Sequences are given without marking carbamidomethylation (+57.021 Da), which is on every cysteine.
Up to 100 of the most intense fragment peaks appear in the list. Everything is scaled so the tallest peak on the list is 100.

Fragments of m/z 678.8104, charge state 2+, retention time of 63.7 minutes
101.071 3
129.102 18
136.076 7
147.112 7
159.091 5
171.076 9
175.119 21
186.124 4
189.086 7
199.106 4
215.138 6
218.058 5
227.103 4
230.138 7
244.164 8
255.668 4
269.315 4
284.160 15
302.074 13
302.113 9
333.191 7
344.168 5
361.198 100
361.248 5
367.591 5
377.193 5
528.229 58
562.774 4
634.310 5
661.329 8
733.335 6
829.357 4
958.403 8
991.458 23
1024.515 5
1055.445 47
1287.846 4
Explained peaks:
| m/z | ion |
|---|---|
| 129.102 | y(1)-H2O |
| 136.076 | immonium Y |
| 147.112 | y(1) |
| 159.091 | immonium W |
| 171.076 | b(2)-H2O |
| 189.086 | b(2) |
| 284.160 | b(3)-H2O |
| 333.191 | y(2) |
| 528.229 | y(8)^2+ |
| 829.357 | y(6) |
| 958.403 | y(7) |
| 1055.445 | y(8) |
Candidate: STIPEGM[Oxidation]YEWK (0.99)
PTMs: oxidation on M7 | Elemental formula: C61H89N13O20S | Explained intensity: 42% | From protein: Ribonucleoside-diphosphate reductase (BSQ49_02845, A0A3Q8CZF3) | Residues: 663-673 | Neutral mass: 1355.606 Da | Residues whose order the peaks leave open: S1-T2, G6-E9

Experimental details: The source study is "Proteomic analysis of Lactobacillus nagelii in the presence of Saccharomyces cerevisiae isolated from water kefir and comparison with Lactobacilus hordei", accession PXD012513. Conditions of this sample: organism: Liquorilactobacillus hordei; strain: TMW 1.1822; material: whole culture cells; treatment: none (single culture); time: 10 hour; medium: water kefir medium. Proteins were cut into peptides with trypsin. Fragmentation: HCD; instrument: Q Exactive HF.